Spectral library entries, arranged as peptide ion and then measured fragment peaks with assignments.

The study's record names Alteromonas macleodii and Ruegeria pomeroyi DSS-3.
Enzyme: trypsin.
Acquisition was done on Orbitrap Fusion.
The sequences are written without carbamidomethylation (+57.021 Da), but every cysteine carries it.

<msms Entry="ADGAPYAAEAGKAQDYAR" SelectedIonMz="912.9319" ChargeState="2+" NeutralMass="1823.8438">
<mz_array>152.057 175.119 186.123 187.071 192.077 232.083 233.128 244.093 246.156 261.123 269.124 272.125 278.150 284.125 287.134 315.130 318.147 332.160 341.145 375.202 384.185 403.198 409.220 412.184 433.172 447.190 518.225 524.243 532.243 547.250 575.249 603.277 618.286 625.812 646.282 652.297 707.337 723.340 729.372 747.360 755.868 762.382 791.381 819.894 820.393 846.361 851.432 908.458 910.456 946.497 957.011 979.496 1075.544 1090.528 1102.524 1108.537 1179.573 1212.595 1250.608 1384.667 1413.684 1415.667 1510.727 1511.723</mz_array>
<intensity_array>21 28 3 22 10 4 43 75 4 44 16 4 9 4 25 19 4 56 8 4 7 18 50 4 11 4 4 11 13 7 10 10 4 19 4 13 8 33 4 9 100 8 4 12 16 4 14 57 4 8 8 60 4 4 7 54 72 12 45 8 22 8 62 70</intensity_array>
<annotation>"" "y1" "GK internal" "b2" "" "" "PY-CO internal" "b3" "y2" "PY internal" "" "AAE internal" "" "" "a4" "b4" "" "APY internal" "DGAP internal" "" "a5" "APYA internal" "y3" "b5" "" "" "" "y4" "PYAAE internal" "a6" "b6" "PYAAEA internal" "a7" "y12++" "b7" "y5" "y13++" "y6" "" "y14-NH3++" "y14++" "" "y15++" "y16++" "y16++ 13C" "b9" "y7" "y8" "" "" "" "y9" "" "y10-H2O" "b12" "y10" "y11" "" "y12" "" "y13" "" "y14" "y14 13C"</annotation>
</msms>
Estimated confidence: 99%

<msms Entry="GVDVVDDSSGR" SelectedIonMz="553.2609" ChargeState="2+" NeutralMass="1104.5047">
<mz_array>152.057 157.097 157.133 158.091 169.097 171.113 171.149 173.128 175.119 183.113 183.149 187.108 201.123 203.103 204.134 211.144 215.101 221.091 227.102 229.118 231.098 232.141 244.166 246.156 272.124 300.155 302.146 319.171 325.188 326.170 343.197 344.205 359.240 371.193 373.209 406.204 442.268 461.239 476.283 487.300 504.198 514.274 521.230 544.754 591.308 619.232 630.339 636.258 706.336 713.396 714.362 717.320 735.326 761.370 770.416 793.371 805.407 834.395 874.449 876.441 924.449 941.482 949.422 1005.483</mz_array>
<intensity_array>13 46 4 7 4 3 5 5 24 8 5 43 33 5 4 5 19 4 4 24 7 3 7 6 94 11 5 5 4 6 20 3 4 19 5 50 3 4 12 4 3 6 41 4 8 5 4 75 19 8 6 3 100 5 9 5 9 25 4 27 5 6 39 4</intensity_array>
<annotation>"" "b2" "" "y1-NH3" "" "" "" "" "y1" "" "" "VD-CO internal" "" "" "" "" "VD internal" "" "" "" "" "y2" "" "" "b3" "" "y3-NH3" "y3" "" "" "a4" "" "" "b4" "" "y4" "" "" "" "" "" "" "y5" "" "" "y6-NH3" "" "y6" "" "" "" "y7-H2O" "y7" "" "" "" "" "y8" "" "" "" "" "y9" ""</annotation>
</msms>
Estimated confidence: 99%

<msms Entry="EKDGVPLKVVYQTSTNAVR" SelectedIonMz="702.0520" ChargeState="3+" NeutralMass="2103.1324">
<mz_array>173.128 175.119 183.077 183.149 189.087 200.103 201.123 203.121 211.144 217.082 222.123 226.118 240.134 244.129 258.145 272.124 288.203 292.129 330.111 337.150 339.239 348.122 355.160 373.169 373.209 412.180 420.296 438.308 459.267 483.257 511.252 529.263 537.376 545.266 555.304 560.315 583.298 647.347 658.351 683.376 693.353 700.444 747.396 748.394 757.421 788.448 788.947 846.473 859.432 876.453 924.004 945.480 953.411 955.498 1022.495 1033.448 1039.516 1054.569 1055.573 1073.542 1138.584 1204.588 1237.654 1365.747</mz_array>
<intensity_array>9 31 10 31 15 33 11 10 23 26 18 9 71 11 20 19 14 11 40 9 46 18 21 12 29 11 14 37 12 30 26 14 28 33 10 20 15 53 23 21 9 16 13 94 21 33 37 19 14 58 15 27 9 46 10 14 100 15 17 25 72 29 43 12</intensity_array>
<annotation>"" "y1" "" "PL-CO internal" "TS internal" "" "" "" "PL internal" "" "" "" "b2-H2O" "KD internal" "b2" "DGV internal" "" "YQ internal" "" "" "PLK internal" "" "b3-H2O" "b3" "" "b4-H2O" "" "VPLK internal" "y4" "" "b5-H2O" "b5" "PLKVV internal" "" "" "y5" "" "y6" "" "y12++" "" "PLKVVY internal" "" "y7" "" "y14++" "y14++ 13C" "" "y8-NH3" "y8" "y17++" "" "" "" "y9-NH3" "" "y9" "" "" "" "y10" "" "y11" "y12"</annotation>
</msms>
Estimated confidence: 99%